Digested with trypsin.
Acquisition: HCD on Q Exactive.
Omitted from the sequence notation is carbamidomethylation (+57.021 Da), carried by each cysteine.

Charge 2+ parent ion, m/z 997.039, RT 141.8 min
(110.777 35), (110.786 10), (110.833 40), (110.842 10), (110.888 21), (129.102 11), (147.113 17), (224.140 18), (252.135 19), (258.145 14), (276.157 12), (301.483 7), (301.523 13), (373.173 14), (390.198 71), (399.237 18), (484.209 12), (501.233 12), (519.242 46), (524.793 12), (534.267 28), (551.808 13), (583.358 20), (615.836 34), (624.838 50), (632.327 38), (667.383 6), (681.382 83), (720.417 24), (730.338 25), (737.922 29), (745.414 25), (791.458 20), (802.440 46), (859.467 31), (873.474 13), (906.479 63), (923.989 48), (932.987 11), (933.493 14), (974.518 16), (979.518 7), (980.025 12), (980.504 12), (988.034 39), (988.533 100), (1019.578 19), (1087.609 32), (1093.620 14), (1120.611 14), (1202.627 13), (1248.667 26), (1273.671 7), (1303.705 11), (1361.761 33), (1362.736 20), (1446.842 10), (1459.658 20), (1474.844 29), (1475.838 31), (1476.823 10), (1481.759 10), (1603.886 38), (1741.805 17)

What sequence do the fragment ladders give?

Precursor m/z = 997.039, charge = 2+, neutral mass = 1992.063 Da.

y series from the C-terminal end, starting value H2O + H+ (19.018):
y1 147.113: +128.095 = K
y2 276.157: +129.044 = E
y3 390.198: +114.041 = N
y4 519.242: +129.044 = E
y5 632.327: +113.085 = L/I
y6 745.414: +113.087 = L/I
y7 873.474: +128.060 = Q
y8 974.518: +101.044 = T
y9 1087.609: +113.091 = L/I
y10 1202.627: +115.018 = D
y11 1273.671: +71.044 = A
y13 1481.759: +208.088 = a gap that fits A + H (order open)
MH+ minus the last y ion: 511.31 = a gap of unknown composition

For the b series, read from the N-terminus and start from a proton (1.007):
b? 399.237: +398.230 = a gap of unknown composition
b? 583.358: +184.121 = a gap that fits A + L/I (order open)
b? 720.417: +137.059 = H
b? 791.458: +71.041 = A
b? 906.479: +115.021 = D
b? 1019.578: +113.099 = L/I
b? 1120.611: +101.033 = T
b? 1248.667: +128.056 = Q
b? 1361.761: +113.094 = L/I
b? 1474.844: +113.083 = L/I
b? 1603.886: +129.042 = E
The last b ion falls 371.17 short of MH+ minus water, which corresponds to a gap of unknown composition

b 399.237 plus y 1481.759 differs from the neutral mass plus two protons by 113.08 = L/I
b 583.358 plus y 1481.759 differs from the neutral mass plus two protons by 71.04 = A

Partial sequence: [398.230 Da]LAHADLTQLLENEK. I and L are not distinguished.

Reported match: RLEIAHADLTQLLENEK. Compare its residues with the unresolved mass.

- RLE: calculated 398.228, observed 398.230
Its calculated mass is 1992.064 Da, and the precursor gives 1992.063.

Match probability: 0.99
Labelled peaks: 129.102 y1-H2O | 147.113 y1 | 258.145 y2-H2O | 276.157 y2 | 373.173 y3-NH3 | 390.198 y3 | 399.237 b3 | 501.233 y4-H2O | 519.242 y4 | 551.808 b10-H2O^2 | 583.358 b5 | 615.836 b11-H2O^2 | 624.838 b11^2 | 632.327 y5 | 681.382 b12^2 | 720.417 b6 | 737.922 b13^2 | 745.414 y6 | 791.458 b7 | 802.440 b14^2 | 859.467 b15^2 | 873.474 y7 | 906.479 b8 | 923.989 b16^2 | 974.518 y8 | 988.034 prec-H2O^2 | 988.533 prec-NH3^2 | 1019.578 b9 | 1087.609 y9 | 1120.611 b10 | 1202.627 y10 | 1248.667 b11 | 1273.671 y11 | 1361.761 b12 | 1446.842 a13 | 1474.844 b13 | 1475.838 b13 13C | 1481.759 y13 | 1603.886 b14